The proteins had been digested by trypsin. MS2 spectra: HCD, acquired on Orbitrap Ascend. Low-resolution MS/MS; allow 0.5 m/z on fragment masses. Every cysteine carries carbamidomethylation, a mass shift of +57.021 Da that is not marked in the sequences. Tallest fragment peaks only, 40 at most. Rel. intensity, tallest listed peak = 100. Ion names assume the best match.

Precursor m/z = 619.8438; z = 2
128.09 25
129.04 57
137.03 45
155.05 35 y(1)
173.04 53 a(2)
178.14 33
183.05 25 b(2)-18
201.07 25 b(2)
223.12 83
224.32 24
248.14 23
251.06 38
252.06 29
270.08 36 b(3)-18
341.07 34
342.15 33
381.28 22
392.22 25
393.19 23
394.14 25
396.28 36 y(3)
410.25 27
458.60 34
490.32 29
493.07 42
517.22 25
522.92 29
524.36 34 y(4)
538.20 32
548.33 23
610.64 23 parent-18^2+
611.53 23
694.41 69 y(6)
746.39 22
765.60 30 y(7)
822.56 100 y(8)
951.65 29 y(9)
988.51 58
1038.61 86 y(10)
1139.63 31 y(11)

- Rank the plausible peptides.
  VTSEGAGLQLQK(+8.01) (prob. 0.99)

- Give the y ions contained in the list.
  y1, y3, y4, y6, y7, y8, y9, y10 and y11.

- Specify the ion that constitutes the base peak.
  The m/z 822.56 peak is y(8), meaning the last 8 residues (GAGLQLQK), charge 1+.